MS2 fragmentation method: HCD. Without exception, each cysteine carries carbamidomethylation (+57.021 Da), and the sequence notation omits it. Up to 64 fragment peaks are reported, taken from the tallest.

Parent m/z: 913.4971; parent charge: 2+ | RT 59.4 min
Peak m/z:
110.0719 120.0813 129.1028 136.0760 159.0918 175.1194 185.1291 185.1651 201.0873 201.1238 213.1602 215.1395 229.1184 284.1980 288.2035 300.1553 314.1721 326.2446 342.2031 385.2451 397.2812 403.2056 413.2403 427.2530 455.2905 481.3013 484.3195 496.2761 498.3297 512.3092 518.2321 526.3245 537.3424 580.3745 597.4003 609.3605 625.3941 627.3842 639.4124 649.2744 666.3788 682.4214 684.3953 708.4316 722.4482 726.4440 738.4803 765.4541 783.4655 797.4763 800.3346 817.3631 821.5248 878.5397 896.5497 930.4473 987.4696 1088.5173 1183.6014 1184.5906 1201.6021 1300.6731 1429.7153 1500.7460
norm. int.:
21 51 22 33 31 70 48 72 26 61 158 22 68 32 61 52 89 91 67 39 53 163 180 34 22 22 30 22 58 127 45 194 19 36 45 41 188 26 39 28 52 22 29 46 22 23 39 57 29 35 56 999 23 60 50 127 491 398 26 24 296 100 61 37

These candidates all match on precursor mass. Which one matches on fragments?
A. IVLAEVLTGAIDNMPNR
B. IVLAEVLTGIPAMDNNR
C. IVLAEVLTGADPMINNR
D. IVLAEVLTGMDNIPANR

Selected: B, IVLAEVLTGIPAMDNNR.

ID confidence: confident, 99%
Interpreted peaks: 175.12: y1; 185.13: internal-LA; 185.17: a2; 201.09: internal-AE; 201.12: internal-EV-CO; 213.16: b2; 215.14: internal-LT; 229.12: internal-EV; 284.20: internal-VLA; 300.16: internal-AEV; 314.17: internal-LAE; 326.24: b3; 342.20: internal-EVL; 385.25: internal-LTGI; 397.28: b4; 403.21: y3; 413.24: internal-VLAE; 498.33: a5; 518.23: y4; 526.32: b5; 597.40: a6; 625.39: b6; 649.27: y5; 738.48: b7; 800.33: y7-NH3; 817.36: y7; 878.54: b9-H2O; 896.55: b9; 930.45: y8; 987.47: y9; 1088.52: y10; 1183.60: y11-H2O; 1201.60: y11; 1300.67: y12; 1429.72: y13; 1500.75: y14